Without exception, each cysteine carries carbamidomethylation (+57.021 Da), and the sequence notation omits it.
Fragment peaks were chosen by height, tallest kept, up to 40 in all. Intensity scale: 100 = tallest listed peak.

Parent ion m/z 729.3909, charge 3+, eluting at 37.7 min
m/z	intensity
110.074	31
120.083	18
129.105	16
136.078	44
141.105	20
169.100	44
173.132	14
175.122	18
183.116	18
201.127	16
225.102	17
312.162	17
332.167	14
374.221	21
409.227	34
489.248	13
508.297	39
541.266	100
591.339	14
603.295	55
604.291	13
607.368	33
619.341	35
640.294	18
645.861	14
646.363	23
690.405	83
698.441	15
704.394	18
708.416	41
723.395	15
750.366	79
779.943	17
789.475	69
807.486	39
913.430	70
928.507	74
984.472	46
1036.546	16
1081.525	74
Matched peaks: 110.074 immonium H; 120.083 immonium F; 136.078 immonium Y; 141.105 b2-H2O(2+); 169.100 int(PA); 173.132 int(VT-CO); 175.122 y1; 183.116 int(VT-H2O); 201.127 int(VT); 332.167 int(PAY); 374.221 y3; 409.227 int(VTHA); 489.248 y4; 541.266 y9(2+); 603.295 y5; 690.405 b6-NH3; 750.366 y6; 789.475 b7-NH3; 913.430 y7; 984.472 y8; 1081.525 y9
Candidates, best first:
1. (+42.01)-KKVTHAVVTVPAYFNDAQR [probable]
Mods: acetylation on the N-terminus
Monoisotopic mass: 2185.1644 Da
Mass error: -6.2 ppm
Source protein: Endoplasmic reticulum chaperone BiP (HSPA5, P11021)
Residues: 163-181
Organism: Homo sapiens
Order taken from the database: K1-V10, A17-Q18

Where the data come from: Organism: Homo sapiens. Fragmentation was done with HCD.